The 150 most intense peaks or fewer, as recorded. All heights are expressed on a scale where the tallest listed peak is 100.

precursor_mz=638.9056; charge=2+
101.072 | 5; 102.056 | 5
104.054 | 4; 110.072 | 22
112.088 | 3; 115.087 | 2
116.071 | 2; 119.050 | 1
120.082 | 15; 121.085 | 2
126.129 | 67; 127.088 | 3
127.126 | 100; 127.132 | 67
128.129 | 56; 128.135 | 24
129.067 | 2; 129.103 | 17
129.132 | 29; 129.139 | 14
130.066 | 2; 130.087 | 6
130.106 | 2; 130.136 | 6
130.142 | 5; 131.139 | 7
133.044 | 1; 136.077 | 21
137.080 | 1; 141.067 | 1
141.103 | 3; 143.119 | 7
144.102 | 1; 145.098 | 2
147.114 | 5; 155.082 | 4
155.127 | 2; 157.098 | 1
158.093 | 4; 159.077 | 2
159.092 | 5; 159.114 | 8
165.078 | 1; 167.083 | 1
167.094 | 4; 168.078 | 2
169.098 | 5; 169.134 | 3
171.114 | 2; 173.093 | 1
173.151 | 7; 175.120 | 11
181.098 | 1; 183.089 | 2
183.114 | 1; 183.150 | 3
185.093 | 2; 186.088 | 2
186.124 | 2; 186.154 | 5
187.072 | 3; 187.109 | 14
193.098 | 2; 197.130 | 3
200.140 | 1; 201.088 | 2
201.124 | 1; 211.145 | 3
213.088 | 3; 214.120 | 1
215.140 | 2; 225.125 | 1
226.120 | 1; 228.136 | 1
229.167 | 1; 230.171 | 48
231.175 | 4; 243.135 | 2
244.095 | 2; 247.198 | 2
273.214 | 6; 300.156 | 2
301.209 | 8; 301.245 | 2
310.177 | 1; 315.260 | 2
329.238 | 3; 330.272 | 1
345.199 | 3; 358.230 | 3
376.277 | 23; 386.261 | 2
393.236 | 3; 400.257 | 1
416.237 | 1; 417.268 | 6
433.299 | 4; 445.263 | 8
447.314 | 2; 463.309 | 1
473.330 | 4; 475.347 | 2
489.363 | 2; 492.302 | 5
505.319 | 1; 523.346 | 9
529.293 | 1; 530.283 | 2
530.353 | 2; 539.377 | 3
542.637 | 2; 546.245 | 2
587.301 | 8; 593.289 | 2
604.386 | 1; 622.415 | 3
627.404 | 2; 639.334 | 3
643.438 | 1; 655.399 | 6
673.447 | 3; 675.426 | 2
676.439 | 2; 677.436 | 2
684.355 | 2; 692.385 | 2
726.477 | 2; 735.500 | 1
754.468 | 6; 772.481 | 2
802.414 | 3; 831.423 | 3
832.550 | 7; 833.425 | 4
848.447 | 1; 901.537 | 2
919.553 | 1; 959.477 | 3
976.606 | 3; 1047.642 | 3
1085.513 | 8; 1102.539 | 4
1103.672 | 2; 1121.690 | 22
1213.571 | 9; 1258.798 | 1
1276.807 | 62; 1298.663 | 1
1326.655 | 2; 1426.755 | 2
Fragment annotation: 376.277 is y1; 523.346 is y2; 622.415 is y3; 735.500 is y4; 832.550 is y5; 976.606 is y7; 301.209 is b1; 358.230 is b2; 445.263 is b3; 655.399 is b5; 754.468 is b6; 901.537 is b7; 273.214 is a1; 417.268 is a3; 627.404 is a5; 726.477 is a6; 1276.807 is precursor; 120.082 is immonium F; 230.171 is cleaved tag; 126.129 is tag reporter; 127.126 is tag reporter; 127.132 is tag reporter; 128.129 is tag reporter; 128.135 is tag reporter; 129.132 is tag reporter; 129.139 is tag reporter; 130.136 is tag reporter; 130.142 is tag reporter; 131.139 is tag reporter; 121.085 is immonium F 13C; 231.175 is cleaved tag 13C
Top candidate: (+229.16)-AGSPLVFK(+229.16)
Posterior probability: 0.98
Modified residues: a TMT 6/10/11-plex tag on the N-terminus and a TMT 6/10/11-plex tag on K8 | Formula: C55[13C]8H103N11[15N]2O14 | Calculated monoisotopic mass: 1275.7957 Da | Error: +0.8 ppm | Backbone bonds with an ion: 7 of 7 | Source protein: Delta(1)-pyrroline-2-carboxylate reductase family protein (H16_A3673, Q0K5J1) | Taxon: Cupriavidus necator | Residues the ladder does not order: none

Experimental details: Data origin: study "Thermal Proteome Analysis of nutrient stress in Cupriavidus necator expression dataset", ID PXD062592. This one is from Cupriavidus necator H16. Conditions of this sample: strain: H16; material: cells. The enzyme used for digestion was trypsin. The instrument used was Q Exactive. Note that fragments of known charge are reported as if singly charged.